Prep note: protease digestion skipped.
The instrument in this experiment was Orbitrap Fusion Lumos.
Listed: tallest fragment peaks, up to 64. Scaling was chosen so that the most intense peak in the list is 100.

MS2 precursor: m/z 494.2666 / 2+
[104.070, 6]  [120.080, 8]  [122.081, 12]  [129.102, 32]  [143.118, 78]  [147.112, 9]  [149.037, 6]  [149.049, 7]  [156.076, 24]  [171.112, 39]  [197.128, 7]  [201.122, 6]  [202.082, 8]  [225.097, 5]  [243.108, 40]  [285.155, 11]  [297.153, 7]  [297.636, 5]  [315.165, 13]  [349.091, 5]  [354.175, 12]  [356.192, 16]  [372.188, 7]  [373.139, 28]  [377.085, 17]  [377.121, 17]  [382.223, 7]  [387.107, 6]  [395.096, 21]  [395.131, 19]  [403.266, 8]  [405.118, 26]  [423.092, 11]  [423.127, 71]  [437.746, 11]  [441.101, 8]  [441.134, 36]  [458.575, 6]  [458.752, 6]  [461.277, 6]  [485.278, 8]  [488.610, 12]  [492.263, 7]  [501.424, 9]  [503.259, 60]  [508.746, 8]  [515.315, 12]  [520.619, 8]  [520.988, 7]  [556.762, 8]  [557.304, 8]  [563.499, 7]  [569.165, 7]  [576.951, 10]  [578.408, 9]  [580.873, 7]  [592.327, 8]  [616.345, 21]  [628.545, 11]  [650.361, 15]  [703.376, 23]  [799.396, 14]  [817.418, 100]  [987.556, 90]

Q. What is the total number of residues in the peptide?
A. 9 residues in total.

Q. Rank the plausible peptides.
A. AVNSIFLSH [very strong, 99%]

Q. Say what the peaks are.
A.
  817.418 y7
  143.118 a2
  503.259 y4
  243.108 y2
  171.112 b2
  156.076 y1
  703.376 y6
  616.345 y5
  356.192 y3
  315.165 internal NSI
  354.175 b4-18
  285.155 b3
  202.082 internal NS
  120.080 imm(F)
  297.153 internal NSI-18
  372.188 b4
  201.122 internal SI
  461.277 internal SIFL
  458.752 y8^2
  225.097 y2-18

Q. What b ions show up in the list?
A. b2, b3 and b4.

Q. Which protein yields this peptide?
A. Adhesion G protein-coupled receptor E5 (ADGRE5, P48960), residues 444 to 452.